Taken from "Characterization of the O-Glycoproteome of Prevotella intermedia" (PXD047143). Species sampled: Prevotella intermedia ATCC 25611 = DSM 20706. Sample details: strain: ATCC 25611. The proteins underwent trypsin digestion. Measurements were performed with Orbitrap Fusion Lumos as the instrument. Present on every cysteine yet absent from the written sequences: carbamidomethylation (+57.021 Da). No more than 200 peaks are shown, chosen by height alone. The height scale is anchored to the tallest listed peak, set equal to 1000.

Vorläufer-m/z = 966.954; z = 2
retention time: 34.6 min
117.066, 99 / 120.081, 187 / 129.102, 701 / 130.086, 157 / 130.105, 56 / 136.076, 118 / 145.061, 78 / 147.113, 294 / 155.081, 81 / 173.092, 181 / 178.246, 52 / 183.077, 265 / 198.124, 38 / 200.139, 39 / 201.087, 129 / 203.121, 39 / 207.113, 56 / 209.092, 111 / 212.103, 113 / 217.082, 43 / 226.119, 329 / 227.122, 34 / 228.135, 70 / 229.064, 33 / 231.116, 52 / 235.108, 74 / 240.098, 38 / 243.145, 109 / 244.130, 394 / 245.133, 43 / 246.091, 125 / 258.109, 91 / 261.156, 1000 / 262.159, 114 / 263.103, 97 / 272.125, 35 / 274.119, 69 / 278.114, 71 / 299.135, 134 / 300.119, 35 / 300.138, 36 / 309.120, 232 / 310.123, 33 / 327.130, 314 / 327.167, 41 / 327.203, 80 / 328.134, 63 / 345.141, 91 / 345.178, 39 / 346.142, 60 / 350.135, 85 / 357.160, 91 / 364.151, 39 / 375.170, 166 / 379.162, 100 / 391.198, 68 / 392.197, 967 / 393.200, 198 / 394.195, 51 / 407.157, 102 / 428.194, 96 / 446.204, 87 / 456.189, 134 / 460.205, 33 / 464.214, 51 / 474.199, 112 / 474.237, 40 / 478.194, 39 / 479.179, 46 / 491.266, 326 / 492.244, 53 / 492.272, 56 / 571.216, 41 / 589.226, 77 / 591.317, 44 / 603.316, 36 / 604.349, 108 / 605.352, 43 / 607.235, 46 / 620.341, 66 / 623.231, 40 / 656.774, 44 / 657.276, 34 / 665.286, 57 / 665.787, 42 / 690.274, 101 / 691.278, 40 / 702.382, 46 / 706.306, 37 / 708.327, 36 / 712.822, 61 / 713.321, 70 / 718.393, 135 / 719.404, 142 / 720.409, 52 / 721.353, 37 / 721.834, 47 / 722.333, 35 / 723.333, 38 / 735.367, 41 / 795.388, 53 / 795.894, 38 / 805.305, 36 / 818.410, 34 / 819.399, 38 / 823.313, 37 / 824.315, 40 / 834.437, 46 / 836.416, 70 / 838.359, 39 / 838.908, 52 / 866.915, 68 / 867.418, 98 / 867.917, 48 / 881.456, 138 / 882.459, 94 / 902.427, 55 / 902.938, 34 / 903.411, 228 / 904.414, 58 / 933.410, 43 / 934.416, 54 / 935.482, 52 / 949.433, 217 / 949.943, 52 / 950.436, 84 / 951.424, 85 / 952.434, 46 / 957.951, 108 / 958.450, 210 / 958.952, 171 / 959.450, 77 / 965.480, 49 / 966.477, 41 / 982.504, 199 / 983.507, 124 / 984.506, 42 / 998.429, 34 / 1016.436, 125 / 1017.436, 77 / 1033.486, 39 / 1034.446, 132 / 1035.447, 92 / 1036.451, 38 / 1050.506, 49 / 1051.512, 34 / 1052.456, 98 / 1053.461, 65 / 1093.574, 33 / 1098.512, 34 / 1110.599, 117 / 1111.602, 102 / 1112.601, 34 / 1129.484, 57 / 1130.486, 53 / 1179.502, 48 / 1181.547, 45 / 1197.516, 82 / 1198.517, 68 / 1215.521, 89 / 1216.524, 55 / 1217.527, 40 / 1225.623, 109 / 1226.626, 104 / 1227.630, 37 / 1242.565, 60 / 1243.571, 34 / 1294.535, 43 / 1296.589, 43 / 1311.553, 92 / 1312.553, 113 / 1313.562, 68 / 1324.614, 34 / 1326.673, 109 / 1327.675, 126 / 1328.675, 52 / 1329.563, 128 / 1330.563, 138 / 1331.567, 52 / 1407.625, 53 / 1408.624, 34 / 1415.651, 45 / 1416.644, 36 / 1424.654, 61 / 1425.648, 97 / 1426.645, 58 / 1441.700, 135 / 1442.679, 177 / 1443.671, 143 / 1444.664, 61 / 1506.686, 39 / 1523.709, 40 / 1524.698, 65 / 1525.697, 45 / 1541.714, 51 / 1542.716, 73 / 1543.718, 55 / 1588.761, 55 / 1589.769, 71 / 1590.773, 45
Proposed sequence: EAGSFDTDKTYNLVMNK
Confidence: near certain
Close rivals: none
Modifications: none
Molecular formula: C83H129N21O30S
Matched intensity: 70%
Cleavages seen: 16 of 16
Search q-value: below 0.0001
Labelled peaks: 117.066 int GS-CO, 120.081 imm. F, 129.102 y_1-H2O, 130.086 y_1-NH3, 130.105 y_1-H2O isotope, 136.076 imm. Y, 145.061 int GS, 147.113 y_1, 173.092 a_2, 183.077 b_2-H2O, 200.139 int NL-CO, 201.087 b_2, 203.121 int VM-CO, 207.113 int SF-CO, 217.082 int DT, 228.135 int NL, 231.116 int VM, 235.108 int SF, 240.098 b_3-H2O, 243.145 y_2-H2O, 244.130 y_2-NH3, 245.133 y_2-NH3 isotope, 246.091 int MN, 258.109 b_3, 261.156 y_2, 262.159 y_2 isotope, 263.103 int FD, 278.114 int YN, 327.130 b_4-H2O, 327.167 int TDK-H2O, 327.203 int NLV, 328.134 b_4-H2O isotope, 345.141 b_4, 345.178 int TDK, 346.142 int FDT-H2O, 350.135 int SFD, 364.151 int FDT, 375.170 y_3-NH3, 379.162 int TYN, 391.198 int YNL, 392.197 y_3, 393.200 y_3 isotope, 407.157 int GSFD, 460.205 int DTDK, 474.199 b_5-H2O, 474.237 y_4-NH3, 479.179 int FDTD, 491.266 y_4, 492.244 int TYNL, 492.272 y_4 isotope, 589.226 b_6-H2O, 604.349 y_5, 605.352 y_5 isotope, 607.235 b_6, 656.774 b_12-NH3++, 657.276 b_12-NH3++ isotope, 665.286 b_12++, 665.787 b_12++ isotope, 690.274 b_7-H2O, 691.278 b_7-H2O isotope, 712.822 b_13-H2O++, 713.321 b_13-H2O++ isotope, 718.393 y_6, 721.353 y_12++, 805.305 b_8-H2O, 823.313 b_8, 866.915 y_15++, 867.418 y_15++ isotope, 867.917 y_15++ 2nd isotope, 881.456 y_7, 882.459 y_7 isotope, 902.427 y_16++, 957.951 p-H2O++, 958.450 p-NH3++, 958.952 p-NH3++ isotope, 959.450 p-NH3++ 2nd isotope, 982.504 y_8, 983.507 y_8 isotope, 984.506 y_8 2nd isotope, 1034.446 b_10-H2O, 1035.447 b_10-H2O isotope, 1036.451 b_10-H2O 2nd isotope, 1052.456 b_10, 1053.461 b_10 isotope, 1093.574 y_9-NH3, 1110.599 y_9, 1111.602 y_9 isotope, 1112.601 y_9 2nd isotope, 1197.516 b_11-H2O, 1198.517 b_11-H2O isotope, 1215.521 b_11, 1216.524 b_11 isotope, 1217.527 b_11 2nd isotope, 1225.623 y_10, 1226.626 y_10 isotope, 1227.630 y_10 2nd isotope, 1311.553 b_12-H2O, 1312.553 b_12-H2O isotope, 1313.562 b_12-H2O 2nd isotope, 1326.673 y_11, 1327.675 y_11 isotope, 1328.675 y_11 2nd isotope, 1329.563 b_12, 1330.563 b_12 isotope, 1331.567 b_12 2nd isotope, 1441.700 y_12, 1523.709 b_14-H2O, 1524.698 b_14-NH3, 1525.697 b_14-NH3 isotope, 1541.714 b_14, 1542.716 b_14 isotope, 1543.718 b_14 2nd isotope, 1588.761 y_13, 1589.769 y_13 isotope, 1590.773 y_13 2nd isotope